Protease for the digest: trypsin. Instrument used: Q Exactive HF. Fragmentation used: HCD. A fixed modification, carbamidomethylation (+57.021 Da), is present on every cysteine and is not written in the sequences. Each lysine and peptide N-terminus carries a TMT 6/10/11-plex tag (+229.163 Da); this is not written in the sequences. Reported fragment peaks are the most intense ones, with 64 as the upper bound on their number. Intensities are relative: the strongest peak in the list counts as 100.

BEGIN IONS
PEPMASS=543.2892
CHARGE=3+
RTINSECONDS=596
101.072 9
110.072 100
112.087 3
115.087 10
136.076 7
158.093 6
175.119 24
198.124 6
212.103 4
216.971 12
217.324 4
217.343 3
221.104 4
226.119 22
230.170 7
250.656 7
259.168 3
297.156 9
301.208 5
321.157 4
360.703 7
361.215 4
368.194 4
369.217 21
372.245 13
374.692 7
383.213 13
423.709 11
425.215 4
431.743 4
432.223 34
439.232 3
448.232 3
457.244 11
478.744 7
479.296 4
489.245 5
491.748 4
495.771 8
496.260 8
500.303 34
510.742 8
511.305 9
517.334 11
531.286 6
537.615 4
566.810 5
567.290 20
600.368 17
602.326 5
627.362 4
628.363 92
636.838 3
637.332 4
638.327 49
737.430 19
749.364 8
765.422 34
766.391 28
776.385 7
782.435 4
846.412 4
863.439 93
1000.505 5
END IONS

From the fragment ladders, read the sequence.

Precursor record: m/z 543.2892 | charge 3+ | neutral mass 1626.846 Da.

y ions: C-terminus first, starting mass water plus a proton (19.018):
y1 175.119: +156.101 = R
y3 425.215: +250.096 = perhaps S + Y (order unknown)
y5 567.290: +142.075 = tentatively A + A
y6 638.327: +71.037 = A
y7 766.391: +128.064 = Q
y8 863.439: +97.048 = P
y9 1000.505: +137.066 = H
Last y ion to whole peptide (MH+): 627.35 = a stretch that the mass alone does not identify

b ladder as read from the N-terminus, with a proton (1.007) as the base:
b1 301.208: +300.201 = A with the terminal +229.16
b2 372.245: +71.037 = A
b3 500.303: +128.058 = Q
b4 628.363: +128.060 = Q
b5 765.422: +137.059 = H

That gives AAQQHPQA(142.075 Da)(250.096 Da)R; these steps do not settle the rest.

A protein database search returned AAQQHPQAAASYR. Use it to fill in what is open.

Gap 142.075 -> AA (142.074)
Gap 250.096 -> SY (250.095)
Peptide mass: 1626.843 Da (calculated).

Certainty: confident, 99%
Peak labels: imm. Q 101.072 | imm. H 110.072 | imm. R-NH3 112.087 | imm. Y 136.076 | y1-NH3 158.093 | y1 175.119 | internal PQ-CO 198.124 | internal PQ 226.119 | intact tag 230.170 | internal PQA 297.156 | b1 301.208 | y2-NH3 321.157 | internal PQAA 368.194 | b2 372.245 | y7-H2O++ 374.692 | b5++ 383.213 | y8-NH3++ 423.709 | y3 425.215 | b6++ 431.743 | y8++ 432.223 | internal PQAAA 439.232 | y9-H2O++ 491.748 | b7++ 495.771 | b3 500.303 | b8++ 531.286 | prec-NH3+++ 537.615 | b9++ 566.810 | y5 567.290 | a4 600.368 | b10++ 602.326 | b4 628.363 | b11-H2O++ 636.838 | b11-NH3++ 637.332 | y6 638.327 | a5 737.430 | y7-NH3 749.364 | b5 765.422 | y7 766.391 | y8-NH3 846.412 | y8 863.439 | y9 1000.505